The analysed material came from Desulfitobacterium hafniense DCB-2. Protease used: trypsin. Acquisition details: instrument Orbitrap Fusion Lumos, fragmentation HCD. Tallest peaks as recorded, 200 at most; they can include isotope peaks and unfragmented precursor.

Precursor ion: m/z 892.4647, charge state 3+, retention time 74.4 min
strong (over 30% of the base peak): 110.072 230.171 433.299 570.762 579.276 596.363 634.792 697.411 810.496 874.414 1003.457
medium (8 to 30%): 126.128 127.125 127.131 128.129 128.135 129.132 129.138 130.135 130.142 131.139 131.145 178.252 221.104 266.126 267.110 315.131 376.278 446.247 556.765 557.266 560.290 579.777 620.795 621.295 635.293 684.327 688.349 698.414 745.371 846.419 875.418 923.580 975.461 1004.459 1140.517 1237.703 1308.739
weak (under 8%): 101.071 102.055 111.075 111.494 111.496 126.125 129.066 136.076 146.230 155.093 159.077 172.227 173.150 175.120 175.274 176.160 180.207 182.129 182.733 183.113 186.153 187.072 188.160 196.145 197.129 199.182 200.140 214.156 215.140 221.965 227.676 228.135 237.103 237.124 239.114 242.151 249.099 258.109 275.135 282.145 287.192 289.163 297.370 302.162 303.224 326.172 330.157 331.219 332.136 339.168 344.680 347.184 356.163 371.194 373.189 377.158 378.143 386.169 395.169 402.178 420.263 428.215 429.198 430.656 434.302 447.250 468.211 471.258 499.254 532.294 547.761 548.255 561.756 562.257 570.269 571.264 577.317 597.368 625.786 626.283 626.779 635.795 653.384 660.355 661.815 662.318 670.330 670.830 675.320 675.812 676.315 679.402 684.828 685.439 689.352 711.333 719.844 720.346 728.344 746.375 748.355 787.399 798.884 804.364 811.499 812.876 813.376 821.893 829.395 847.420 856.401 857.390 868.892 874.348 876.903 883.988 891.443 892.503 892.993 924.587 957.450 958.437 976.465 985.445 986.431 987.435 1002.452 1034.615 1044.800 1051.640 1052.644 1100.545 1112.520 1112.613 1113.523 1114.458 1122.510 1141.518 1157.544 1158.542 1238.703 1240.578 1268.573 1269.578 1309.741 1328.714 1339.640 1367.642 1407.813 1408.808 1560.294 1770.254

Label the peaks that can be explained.
376.278 (y1 +K[TMT6plex]), 433.299 (y2 +G), 596.363 (y3 +Y), 697.411 (y4 +T), 810.496 (y5 +I), 923.580 (y6 +I), 1051.640 (y7 +Q), 1237.703 (y9 +GE), 1308.739 (y10 +A), 1407.813 (y11 +V), 331.219 (b1 +[TMT6plex]-T), 446.247 (b2 +D), 560.290 (b3 +N), 688.349 (b4 +Q), 745.371 (b5 +G), 874.414 (b6 +E), 1003.457 (b7 +E), 1140.517 (b8 +H), 570.762 (b8 2+), 1268.573 (b9 +Q), 634.792 (b9 2+), 1367.642 (b10 +V), 684.327 (b10 2+), 719.844 (b11 2+ +A), 748.355 (b12 2+ +G), 812.876 (b13 2+ +E), 876.903 (b14 2+ +Q), 679.402 (y4-H2O), 1034.615 (y7-NH3), 728.344 (b5-NH3), 856.401 (b6-H2O), 857.390 (b6-NH3), 985.445 (b7-H2O), 986.431 (b7-NH3), 1122.510 (b8-H2O), 561.756 (b8-H2O 2+), 625.786 (b9-H2O 2+), 626.283 (b9-NH3 2+), 675.320 (b10-H2O 2+), 675.812 (b10-NH3 2+), 711.333 (b11-NH3 2+), 804.364 (b13-NH3 2+), 303.224 (a1), 532.294 (a3), 660.355 (a4), 846.419 (a6), 975.461 (a7), 1112.520 (a8), 1240.578 (a9), 129.066 (AG internal), 159.077 (GE-CO internal), 187.072 (GE internal), 197.129 (IT-H2O internal), 200.140 (QV-CO internal), 214.156 (QI-CO internal), 215.140 (IT internal), 228.135 (QV internal), 239.114 (EH-CO internal), 242.151 (QI internal), 249.099 (EH-H2O internal), 258.109 (EQ internal), 266.126 (HQ internal), 267.110 (EH internal), 315.131 (QGE internal), 371.194 (EQI internal), 377.158 (EHQ-H2O internal), 386.169 (AGEQ internal), 395.169 (EHQ internal), 428.215 (GEQI internal), 101.071 (imm(Q)), 102.055 (imm(E)), 110.072 (imm(H)), 136.076 (imm(Y)), 230.171 (tag ion), 126.125 (reporter ion), 126.128 (reporter ion), 127.125 (reporter ion), 127.131 (reporter ion), 128.129 (reporter ion), 128.135 (reporter ion), 129.132 (reporter ion), 129.138 (reporter ion), 130.135 (reporter ion), 130.142 (reporter ion), 131.139 (reporter ion), 131.145 (reporter ion), 111.075 (imm(H) iso1), 434.302 (y2 iso1), 447.250 (b2 iso1), 562.257 (b8-H2O 2+ iso1), 571.264 (b8 2+ iso1), 597.368 (y3 iso1), 626.779 (b9-NH3 2+ iso1), 635.293 (b9 2+ iso1), 635.795 (b9 2+ iso2), 676.315 (b10-NH3 2+ iso1), 684.828 (b10 2+ iso1), 689.352 (b4 iso1), 698.414 (y4 iso1), 720.346 (b11 2+ iso1), 746.375 (b5 iso1), 811.499 (y5 iso1), 813.376 (b13 2+ iso1), 847.420 (a6 iso1), 875.418 (b6 iso1), 924.587 (y6 iso1), 976.465 (a7 iso1), 987.435 (b7-NH3 iso1), 1004.459 (b7 iso1), 1052.644 (y7 iso1), 1113.523 (a8 iso1), 1141.518 (b8 iso1), 1238.703 (y9 iso1), 1269.578 (b9 iso1), 1309.741 (y10 iso1), 1408.808 (y11 iso1)

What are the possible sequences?
#1 [TMT6plex]-TDNQGEEHQVAGEQIITYGK[TMT6plex] (very strong, 99%)

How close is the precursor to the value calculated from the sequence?
Calculated m/z: 892.4607; error: +4.4 ppm.